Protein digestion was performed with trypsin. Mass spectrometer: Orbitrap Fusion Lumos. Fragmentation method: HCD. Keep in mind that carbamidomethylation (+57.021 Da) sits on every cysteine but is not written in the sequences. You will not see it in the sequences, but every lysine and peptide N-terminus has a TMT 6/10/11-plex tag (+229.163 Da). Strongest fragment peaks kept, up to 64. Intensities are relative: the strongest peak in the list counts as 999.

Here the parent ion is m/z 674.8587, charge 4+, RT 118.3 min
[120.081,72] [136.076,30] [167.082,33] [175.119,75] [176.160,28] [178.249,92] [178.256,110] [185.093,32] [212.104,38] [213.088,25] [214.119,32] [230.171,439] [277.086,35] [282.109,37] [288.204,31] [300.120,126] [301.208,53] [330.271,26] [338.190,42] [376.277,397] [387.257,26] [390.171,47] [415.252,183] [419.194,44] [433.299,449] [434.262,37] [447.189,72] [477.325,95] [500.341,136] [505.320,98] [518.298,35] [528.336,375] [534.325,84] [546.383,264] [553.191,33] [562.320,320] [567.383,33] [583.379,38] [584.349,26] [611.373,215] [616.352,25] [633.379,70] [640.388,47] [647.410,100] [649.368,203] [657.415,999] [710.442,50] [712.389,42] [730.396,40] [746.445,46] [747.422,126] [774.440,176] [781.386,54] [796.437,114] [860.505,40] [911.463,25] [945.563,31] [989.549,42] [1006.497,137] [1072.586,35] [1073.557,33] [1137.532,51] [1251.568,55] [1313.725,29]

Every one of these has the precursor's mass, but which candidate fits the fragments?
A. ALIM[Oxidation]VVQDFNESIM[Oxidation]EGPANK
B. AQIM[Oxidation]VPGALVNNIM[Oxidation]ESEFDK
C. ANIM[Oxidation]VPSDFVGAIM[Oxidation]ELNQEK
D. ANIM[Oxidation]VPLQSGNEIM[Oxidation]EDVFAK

C = ANIM[Oxidation]VPSDFVGAIM[Oxidation]ELNQEK. b and y ions that find a matching peak: 2 for A, 2 for B, 11 for C and 5 for D.

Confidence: 99%
Annotated peaks:
120.081	imm F
230.171	cleaved tag
282.109	internal PSD-H2O
300.120	internal PSD
301.208	b1
376.277	y1
387.257	a2
390.171	internal IM[Oxidation]E
415.252	b2
419.194	internal DFVG
447.189	internal PSDF
500.341	a3
505.320	y2
528.336	b3
611.373	b4-CH4SO
616.352	y3-NH3
633.379	y3
710.442	b5-CH4SO
730.396	y4-NH3
746.445	a5
747.422	y4
774.440	b5
860.505	y5
989.549	y6
1072.586	y7-CH4SO
1073.557	b8
1313.725	y10-CH4SO